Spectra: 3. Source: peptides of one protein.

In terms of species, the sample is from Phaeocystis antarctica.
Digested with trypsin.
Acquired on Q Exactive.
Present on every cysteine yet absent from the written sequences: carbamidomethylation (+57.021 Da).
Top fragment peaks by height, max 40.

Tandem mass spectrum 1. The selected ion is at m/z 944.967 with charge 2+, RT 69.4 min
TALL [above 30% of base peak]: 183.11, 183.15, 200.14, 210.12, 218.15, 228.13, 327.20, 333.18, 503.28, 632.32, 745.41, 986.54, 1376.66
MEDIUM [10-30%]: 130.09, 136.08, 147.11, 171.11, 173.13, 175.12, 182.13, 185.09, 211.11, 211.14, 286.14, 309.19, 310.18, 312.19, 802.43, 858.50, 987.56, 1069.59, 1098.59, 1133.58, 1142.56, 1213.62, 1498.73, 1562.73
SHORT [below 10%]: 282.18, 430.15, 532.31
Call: QVVADNEM[Oxidation]GALLEGLDAK [99%]
Fragment matches:
147.11,y1
218.15,y2
333.18,y3
503.28,y5
632.32,y6
745.41,y7
986.54,y10
1133.58,y11
1376.66,y13
1562.73,y15
228.13,b2
327.20,b3
130.09,y1-NH3
1069.59,y11-CH4SO
1498.73,y15-CH4SO
210.12,b2-H2O
211.11,b2-NH3
309.19,b3-H2O
310.18,b3-NH3
200.14,a2
171.11,VA internal
286.14,VAD internal

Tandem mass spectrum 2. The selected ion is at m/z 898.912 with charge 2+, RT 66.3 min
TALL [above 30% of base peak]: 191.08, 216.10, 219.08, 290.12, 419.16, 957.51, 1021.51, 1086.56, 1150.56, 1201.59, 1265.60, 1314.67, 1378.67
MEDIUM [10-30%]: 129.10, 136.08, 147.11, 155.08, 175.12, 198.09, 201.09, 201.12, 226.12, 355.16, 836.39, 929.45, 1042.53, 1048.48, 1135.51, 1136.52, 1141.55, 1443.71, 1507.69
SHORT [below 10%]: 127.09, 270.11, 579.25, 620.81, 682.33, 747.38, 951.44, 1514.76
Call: M[Oxidation]AAELDEPLEM[Oxidation]NFVR [99%]
Fragment matches:
175.12,y1
682.33,y5
1021.51,y8
1150.56,y9
1265.60,y10
1378.67,y11
219.08,b2
290.12,b3
419.16,b4
747.38,y6-CH4SO
957.51,y8-CH4SO
1086.56,y9-CH4SO
1201.59,y10-CH4SO
1314.67,y11-CH4SO
1443.71,y12-CH4SO
1514.76,y13-CH4SO
155.08,b2-CH4SO
226.12,b3-CH4SO
355.16,b4-CH4SO
191.08,a2
201.09,AE internal

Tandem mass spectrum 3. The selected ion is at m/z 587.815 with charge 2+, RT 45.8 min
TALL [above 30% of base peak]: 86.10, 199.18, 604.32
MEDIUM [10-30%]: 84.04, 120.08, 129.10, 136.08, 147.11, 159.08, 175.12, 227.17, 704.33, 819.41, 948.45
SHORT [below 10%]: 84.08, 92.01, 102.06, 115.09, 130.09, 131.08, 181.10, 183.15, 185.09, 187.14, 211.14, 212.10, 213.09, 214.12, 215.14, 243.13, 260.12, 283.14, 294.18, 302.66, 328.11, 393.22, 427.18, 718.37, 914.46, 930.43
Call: LLETNPNAFR [99%]
Fragment matches:
175.12,y1
393.22,y3
604.32,y5
302.66,y5++
718.37,y6
819.41,y7
948.45,y8
227.17,b2
930.43,y8-H2O
199.18,a2
212.10,NP internal
215.14,LE-CO internal
243.13,LE internal
283.14,PNA internal
84.04,imm E-H2O
86.10,imm L/I
102.06,imm E
120.08,imm F

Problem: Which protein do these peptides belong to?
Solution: CobN/magnesium chelatase domain-containing protein (PANT1444_LOCUS16358, A0A7S0F2E2).

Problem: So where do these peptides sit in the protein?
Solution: QVVADNEMGALLEGLDAK (269-286), MAAELDEPLEMNFVR (430-444), LLETNPNAFR (653-662).

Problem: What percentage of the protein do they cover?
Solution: Coverage = 43/691 residues = 6%.